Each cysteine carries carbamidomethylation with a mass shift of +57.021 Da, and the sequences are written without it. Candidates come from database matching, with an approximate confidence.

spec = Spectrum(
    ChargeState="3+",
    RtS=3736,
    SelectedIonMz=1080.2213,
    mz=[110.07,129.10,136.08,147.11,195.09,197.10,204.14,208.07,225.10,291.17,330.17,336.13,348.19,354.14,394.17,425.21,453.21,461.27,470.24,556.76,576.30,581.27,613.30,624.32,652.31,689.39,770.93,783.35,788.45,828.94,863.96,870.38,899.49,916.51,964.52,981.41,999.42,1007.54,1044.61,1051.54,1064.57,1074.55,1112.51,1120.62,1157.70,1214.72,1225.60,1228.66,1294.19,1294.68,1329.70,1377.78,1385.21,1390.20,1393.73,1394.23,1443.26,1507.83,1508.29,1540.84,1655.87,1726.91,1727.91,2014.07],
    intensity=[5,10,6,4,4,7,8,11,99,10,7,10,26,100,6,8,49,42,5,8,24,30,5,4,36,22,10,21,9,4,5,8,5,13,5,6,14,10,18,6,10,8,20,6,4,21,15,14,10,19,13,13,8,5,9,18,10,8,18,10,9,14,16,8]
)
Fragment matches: 110.07 (H immonium) | 129.10 (y(1)-H2O) | 136.08 (Y immonium) | 147.11 (y(1)) | 197.10 (a(2)) | 204.14 (y(2)) | 225.10 (b(2)) | 291.17 (y(3)) | 330.17 (internal-SEL) | 336.13 (b(3)-H2O) | 348.19 (y(4)) | 354.14 (b(3)) | 425.21 (a(4)) | 453.21 (b(4)) | 461.27 (y(5)) | 556.76 (b(10)^2) | 576.30 (y(6)) | 581.27 (b(5)) | 613.30 (b(11)^2) | 624.32 (a(6)) | 652.31 (b(6)) | 689.39 (y(7)) | 770.93 (y(14)^2) | 783.35 (b(7)) | 788.45 (y(8)) | 863.96 (y(16)^2) | 870.38 (b(8)) | 899.49 (y(9)-NH3) | 916.51 (y(9)) | 981.41 (b(9)-H2O) | 999.42 (b(9)) | 1007.54 (y(19)^2) | 1044.61 (y(10)) | 1074.55 (precursor-NH3^3) | 1112.51 (b(10)) | 1120.62 (y(21)^2) | 1157.70 (y(11)) | 1214.72 (y(12)) | 1225.60 (b(11)) | 1228.66 (y(23)^2) | 1329.70 (y(25)^2) | 1377.78 (y(13)) | 1385.21 (y(26)-NH3^2) | 1393.73 (y(26)^2) | 1394.23 (y(26)^2 13C) | 1443.26 (y(27)^2) | 1540.84 (y(14)) | 1655.87 (y(15)) | 1726.91 (y(16)) | 1727.91 (y(16) 13C) | 2014.07 (y(19))
First choice: SHEVQAMSELISSIADYYGIKQVIDLGSGK (confidence 99%)
PTMs: none | Monoisotopic mass: 3237.6227 Da | Precursor mass error: +6.0 ppm | Protein: Probable methyltransferase-like protein 25 (METTL25, Q8N6Q8) | Protein positions: 156-185 | Stretches of unproven order: S1-H2, S12-I14

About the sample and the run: Source organism: Homo sapiens. The protein sample was treated with trypsin for digestion. Fragmentation technique: HCD.